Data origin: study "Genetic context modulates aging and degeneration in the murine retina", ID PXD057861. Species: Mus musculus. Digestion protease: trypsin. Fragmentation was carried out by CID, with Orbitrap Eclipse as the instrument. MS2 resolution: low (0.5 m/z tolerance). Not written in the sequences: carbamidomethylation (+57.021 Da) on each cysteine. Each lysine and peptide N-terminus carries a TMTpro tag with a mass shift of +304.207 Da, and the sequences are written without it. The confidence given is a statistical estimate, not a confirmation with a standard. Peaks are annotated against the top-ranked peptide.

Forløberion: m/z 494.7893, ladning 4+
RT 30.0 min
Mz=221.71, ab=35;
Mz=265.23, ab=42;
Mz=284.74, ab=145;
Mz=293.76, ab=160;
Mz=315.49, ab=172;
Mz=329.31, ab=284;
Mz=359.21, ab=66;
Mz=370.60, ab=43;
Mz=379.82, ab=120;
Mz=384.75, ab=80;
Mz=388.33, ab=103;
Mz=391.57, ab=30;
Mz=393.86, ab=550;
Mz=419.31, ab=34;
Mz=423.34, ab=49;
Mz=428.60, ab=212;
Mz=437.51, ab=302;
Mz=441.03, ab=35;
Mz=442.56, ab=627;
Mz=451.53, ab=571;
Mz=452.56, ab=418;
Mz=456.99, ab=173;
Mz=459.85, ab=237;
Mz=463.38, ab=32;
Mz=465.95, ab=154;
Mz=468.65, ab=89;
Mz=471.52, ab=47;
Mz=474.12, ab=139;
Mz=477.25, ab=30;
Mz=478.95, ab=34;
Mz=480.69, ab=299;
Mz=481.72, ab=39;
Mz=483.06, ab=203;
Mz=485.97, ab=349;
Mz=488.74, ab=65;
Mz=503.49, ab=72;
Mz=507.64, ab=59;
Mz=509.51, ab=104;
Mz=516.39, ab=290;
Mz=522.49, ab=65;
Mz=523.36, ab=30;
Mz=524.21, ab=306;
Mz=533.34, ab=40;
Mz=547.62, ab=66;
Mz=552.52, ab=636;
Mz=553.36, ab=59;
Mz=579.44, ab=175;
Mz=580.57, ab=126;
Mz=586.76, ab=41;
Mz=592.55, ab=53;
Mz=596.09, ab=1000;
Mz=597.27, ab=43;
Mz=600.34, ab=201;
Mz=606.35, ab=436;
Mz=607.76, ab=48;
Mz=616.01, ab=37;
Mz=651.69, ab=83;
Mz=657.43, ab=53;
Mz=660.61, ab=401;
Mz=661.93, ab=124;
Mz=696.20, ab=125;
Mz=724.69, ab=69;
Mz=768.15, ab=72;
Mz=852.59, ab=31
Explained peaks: 451.53 y1 +K, 552.52 y4++ +GYK, 596.09 y5++ +S, 660.61 y6++ +E, 696.20 y7++ +A, 724.69 y8++ +G, 293.76 b3++ +HSG, 657.43 b4 +A, 329.31 b4++, 393.86 b5++ +E, 437.51 b6++ +S, 465.95 b7++ +G, 509.51 b9+++ +YK, 384.75 b5-H2O++, 456.99 b7-H2O++, 442.56 y2++ or b1
ID: HSGAESGYKK
Certainty: high
Mods: only the fixed ones
Monoisotopic mass: 1975.1309 Da
Explained intensity: 49%
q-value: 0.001
Observed mass: 1975.128 Da